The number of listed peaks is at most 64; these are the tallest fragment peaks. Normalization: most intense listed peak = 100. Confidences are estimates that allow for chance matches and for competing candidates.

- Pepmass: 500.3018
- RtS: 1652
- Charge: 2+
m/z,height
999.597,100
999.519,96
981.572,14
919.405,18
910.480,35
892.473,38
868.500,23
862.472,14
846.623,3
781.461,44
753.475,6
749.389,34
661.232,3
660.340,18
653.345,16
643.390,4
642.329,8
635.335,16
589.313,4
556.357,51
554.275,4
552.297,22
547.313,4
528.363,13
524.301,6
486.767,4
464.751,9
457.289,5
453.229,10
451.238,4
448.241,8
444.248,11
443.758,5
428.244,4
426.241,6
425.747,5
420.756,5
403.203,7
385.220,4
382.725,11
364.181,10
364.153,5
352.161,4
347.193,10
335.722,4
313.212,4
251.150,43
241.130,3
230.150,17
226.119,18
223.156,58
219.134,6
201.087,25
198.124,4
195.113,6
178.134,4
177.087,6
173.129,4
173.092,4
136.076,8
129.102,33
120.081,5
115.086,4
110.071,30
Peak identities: {"y2": 219.134, "y3": 347.193, "y4": 444.248, "b4": 457.289, "b5": 556.357, "b7": 781.461, "b8": 868.500, "b2-NH3": 241.130, "b7-NH3²⁺": 382.725, "b8-H2O²⁺": 425.747, "a5": 528.363, "a7": 753.475, "p": 999.597}
Top hit: TRKAVPQSL [0.99]
Elemental formula: C43H78N14O13
Theoretical neutral mass: 998.5873 Da
Share of listed intensity explained: 29%
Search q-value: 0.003
From protein: Primary cilium assembly protein FAM149B1 (FAM149B1, Q96BN6)
Protein positions: 6-14
Measured neutral mass: 998.589 Da
Residues whose order the peaks leave open: T1-A4

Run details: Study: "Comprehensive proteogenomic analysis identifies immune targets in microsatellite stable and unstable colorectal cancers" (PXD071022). Sample species: Homo sapiens. Conditions of this sample: material: primary tumor tissue (colon); clinical group: colorectal adenocarcinoma; extract: HLA class I peptides (W6/32 immunoprecipitation). Take into account that no protease digestion was applied to these peptides. Spectra from Orbitrap Ascend.